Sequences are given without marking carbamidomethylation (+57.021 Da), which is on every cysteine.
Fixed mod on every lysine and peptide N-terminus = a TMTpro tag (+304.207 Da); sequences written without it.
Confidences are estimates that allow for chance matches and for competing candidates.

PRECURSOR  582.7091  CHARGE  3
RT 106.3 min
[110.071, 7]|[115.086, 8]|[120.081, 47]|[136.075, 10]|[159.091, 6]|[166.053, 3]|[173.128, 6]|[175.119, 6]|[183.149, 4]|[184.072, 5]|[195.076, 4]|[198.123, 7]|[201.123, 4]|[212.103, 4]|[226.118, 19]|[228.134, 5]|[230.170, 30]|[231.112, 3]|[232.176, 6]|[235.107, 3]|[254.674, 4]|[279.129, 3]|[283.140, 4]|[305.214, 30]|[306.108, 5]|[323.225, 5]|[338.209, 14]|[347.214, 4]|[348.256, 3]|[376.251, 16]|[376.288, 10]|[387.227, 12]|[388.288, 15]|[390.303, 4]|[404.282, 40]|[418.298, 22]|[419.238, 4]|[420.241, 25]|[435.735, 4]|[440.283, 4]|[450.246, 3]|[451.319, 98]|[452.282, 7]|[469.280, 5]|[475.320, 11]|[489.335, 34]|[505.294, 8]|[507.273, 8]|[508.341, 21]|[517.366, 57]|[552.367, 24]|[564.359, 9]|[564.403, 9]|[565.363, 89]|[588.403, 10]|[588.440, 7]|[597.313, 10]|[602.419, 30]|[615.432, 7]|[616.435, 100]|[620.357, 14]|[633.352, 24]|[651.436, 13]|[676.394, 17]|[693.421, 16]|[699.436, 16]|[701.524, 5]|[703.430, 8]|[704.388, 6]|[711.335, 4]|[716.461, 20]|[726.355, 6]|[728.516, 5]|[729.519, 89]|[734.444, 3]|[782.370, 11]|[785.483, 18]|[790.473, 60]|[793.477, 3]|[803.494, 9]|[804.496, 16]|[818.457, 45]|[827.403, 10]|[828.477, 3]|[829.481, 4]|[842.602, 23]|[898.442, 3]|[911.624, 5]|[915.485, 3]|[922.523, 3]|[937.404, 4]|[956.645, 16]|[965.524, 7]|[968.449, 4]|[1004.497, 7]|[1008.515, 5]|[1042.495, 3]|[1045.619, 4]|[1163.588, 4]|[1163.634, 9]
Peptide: VLVLLNPQGGK - near certain
Mods: only the fixed ones
Calculated mass: 1745.1060 Da
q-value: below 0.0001
Protein match: Sphingosine kinase 1 (Sphk1, Q8CI15)
Organism: Mus musculus
Precursor neutral mass: 1745.105 Da
Residues the ladder does not order: none
Ions assigned:
b3: 616.435
y1: 451.319
y3: 565.363
b4: 729.519
y5: 790.473
b2: 517.366
b1: 404.282
tag ion: 305.214
b5: 842.602
y2: 508.341
internal-PQ: 226.118
y4-17: 676.394
y4: 693.421
b6: 956.645
y5-17^2: 387.227
a1: 376.288
a3: 588.440
internal-PQ-28: 198.123
internal-LN: 228.134
a4: 701.524
y2^2: 254.674
internal-VLLN: 440.283
internal-NP: 212.103
internal-PQG: 283.140
y4^2: 347.214
Probable co-eluting peptide: LGLDDFESLK, charge 3, m/z 582.34; its peaks: b2 475.320, y2 564.403, b3 588.403, y3 651.436, b4 703.430, b5 818.457, b6 965.524

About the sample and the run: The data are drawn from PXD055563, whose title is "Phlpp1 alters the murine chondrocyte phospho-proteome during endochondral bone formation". Sample source (organism): Mus musculus. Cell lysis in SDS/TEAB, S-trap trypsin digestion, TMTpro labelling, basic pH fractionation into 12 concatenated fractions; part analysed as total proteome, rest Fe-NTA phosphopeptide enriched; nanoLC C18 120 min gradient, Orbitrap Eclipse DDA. Sample details: material: chondrocytes; extract: total protein (unenriched); fraction: 06. Digestion of the proteins employed trypsin.